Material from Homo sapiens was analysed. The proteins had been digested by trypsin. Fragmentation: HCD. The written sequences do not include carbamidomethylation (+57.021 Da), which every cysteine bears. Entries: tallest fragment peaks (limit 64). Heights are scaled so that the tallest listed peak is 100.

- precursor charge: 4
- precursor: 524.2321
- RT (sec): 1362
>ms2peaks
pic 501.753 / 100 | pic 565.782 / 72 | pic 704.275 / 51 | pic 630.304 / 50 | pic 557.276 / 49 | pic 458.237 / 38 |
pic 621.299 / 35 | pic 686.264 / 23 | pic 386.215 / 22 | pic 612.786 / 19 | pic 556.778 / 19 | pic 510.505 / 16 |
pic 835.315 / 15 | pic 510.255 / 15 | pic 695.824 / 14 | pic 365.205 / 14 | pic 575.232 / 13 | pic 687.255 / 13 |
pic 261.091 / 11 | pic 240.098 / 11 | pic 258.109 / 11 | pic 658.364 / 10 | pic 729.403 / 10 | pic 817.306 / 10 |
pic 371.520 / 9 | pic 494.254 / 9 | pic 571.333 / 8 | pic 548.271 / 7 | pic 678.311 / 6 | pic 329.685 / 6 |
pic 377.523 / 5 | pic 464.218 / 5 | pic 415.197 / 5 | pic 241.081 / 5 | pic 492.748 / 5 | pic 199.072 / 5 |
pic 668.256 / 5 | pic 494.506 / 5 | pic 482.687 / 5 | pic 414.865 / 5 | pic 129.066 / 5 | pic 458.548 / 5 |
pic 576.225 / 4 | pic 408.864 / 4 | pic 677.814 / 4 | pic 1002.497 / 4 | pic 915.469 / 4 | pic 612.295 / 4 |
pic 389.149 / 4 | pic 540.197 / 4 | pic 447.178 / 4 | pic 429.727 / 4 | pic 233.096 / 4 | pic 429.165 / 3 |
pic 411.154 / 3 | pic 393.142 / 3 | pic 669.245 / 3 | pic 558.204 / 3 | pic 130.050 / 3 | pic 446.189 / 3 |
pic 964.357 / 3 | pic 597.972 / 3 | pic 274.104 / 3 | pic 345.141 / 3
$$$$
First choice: QETSEEMEQSGEASGKPNR 0.99
Modified residues: none | Elemental formula: C81H132N26O37S | Theoretical neutral mass: 2092.8967 Da | Matched intensity: 74% | Bond coverage: 13 of 18 | Protein: PiggyBac transposable element-derived protein 1 (PGBD1, Q96JS3)
Peak annotations:
y(3)	386.215
y(5)	571.333
y(6)	658.364
y(6)^2	329.685
y(7)	729.403
y(7)^2	365.205
y(8)^2	429.727
y(9)	915.469
y(9)^2	458.237
y(10)	1002.497
y(10)^2	501.753
y(11)^2	565.782
y(11)^3	377.523
y(12)^2	630.304
y(13)^2	695.824
y(13)^3	464.218
b(2)	258.109
b(4)	446.189
b(5)	575.232
b(6)	704.275
b(7)	835.315
b(8)	964.357
y(10)-18^2	492.748
y(11)-18^2	556.778
y(12)-18^2	621.299
b(2)-18	240.098
b(2)-17	241.081
b(4)-17	429.165
b(5)-17	558.204
b(6)-18	686.264
b(6)-17	687.255
b(7)-18	817.306
int(EM-28)	233.096
int(EM)	261.091
int(SGE)	274.104
int(EQS)	345.141
int(MEQ)	389.149